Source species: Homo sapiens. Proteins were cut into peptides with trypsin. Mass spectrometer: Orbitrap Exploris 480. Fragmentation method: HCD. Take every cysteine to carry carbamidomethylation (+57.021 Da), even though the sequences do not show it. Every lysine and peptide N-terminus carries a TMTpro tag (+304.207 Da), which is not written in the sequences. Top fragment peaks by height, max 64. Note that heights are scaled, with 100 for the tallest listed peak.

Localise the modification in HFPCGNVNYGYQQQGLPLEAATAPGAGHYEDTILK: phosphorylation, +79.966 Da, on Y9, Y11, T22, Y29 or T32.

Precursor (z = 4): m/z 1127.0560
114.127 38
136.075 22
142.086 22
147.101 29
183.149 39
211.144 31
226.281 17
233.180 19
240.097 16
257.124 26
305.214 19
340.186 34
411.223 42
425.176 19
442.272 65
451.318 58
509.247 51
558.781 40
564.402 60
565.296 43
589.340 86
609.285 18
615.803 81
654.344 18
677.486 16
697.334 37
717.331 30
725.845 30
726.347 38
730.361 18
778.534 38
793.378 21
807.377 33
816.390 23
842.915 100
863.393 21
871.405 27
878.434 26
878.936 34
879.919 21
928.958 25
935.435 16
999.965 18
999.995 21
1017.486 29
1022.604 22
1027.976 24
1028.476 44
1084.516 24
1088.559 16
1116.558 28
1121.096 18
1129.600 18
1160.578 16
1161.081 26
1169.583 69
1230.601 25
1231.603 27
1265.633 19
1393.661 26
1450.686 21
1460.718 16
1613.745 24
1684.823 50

So it is Y29: HFPCGNVNYGYQQQGLPLEAATAPGAGHY(+79.97)EDTILK. Putting the modification on Y29 matches y4 at 778.534 and y6 at 1022.604; putting it on T32 does not. Placement on Y29 fits y12²⁺ at 842.915, y13²⁺ at 878.434 and y12 at 1684.823; placement on T22 does not. With the modification on Y29 there is a fit to y12²⁺ at 842.915, y19²⁺ at 1169.583 and y12 at 1684.823; with it on Y11 there is not.

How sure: firm
Matched peaks: {"136.075": "imm. Y", "183.149": "internal LP-CO", "211.144": "internal LP", "257.124": "internal QQ", "305.214": "intact tag", "340.186": "internal PLE", "411.223": "internal PLEA", "442.272": "b1", "451.318": "y1", "509.247": "b6²⁺", "558.781": "b7²⁺", "564.402": "y2", "589.340": "b2", "615.803": "b8²⁺", "677.486": "y3", "697.334": "b9²⁺", "717.331": "b10-NH3²⁺", "725.845": "b10²⁺", "726.347": "b10²⁺ iso1", "730.361": "y9²⁺", "778.534": "y4", "807.377": "b11²⁺", "842.915": "y12²⁺", "871.405": "b12²⁺", "878.434": "y13²⁺", "878.936": "y13²⁺ iso1", "928.958": "y14²⁺", "935.435": "b13²⁺", "999.995": "y16²⁺", "1017.486": "b6", "1022.604": "y6", "1027.976": "b15²⁺", "1028.476": "b15²⁺ iso1", "1084.516": "b16²⁺", "1088.559": "a7", "1116.558": "b7", "1160.578": "y19-H2O²⁺", "1161.081": "y19-NH3²⁺", "1169.583": "y19²⁺", "1230.601": "b8", "1231.603": "b8 iso1", "1265.633": "y7", "1393.661": "b9", "1450.686": "b10", "1613.745": "b11", "1684.823": "y12"}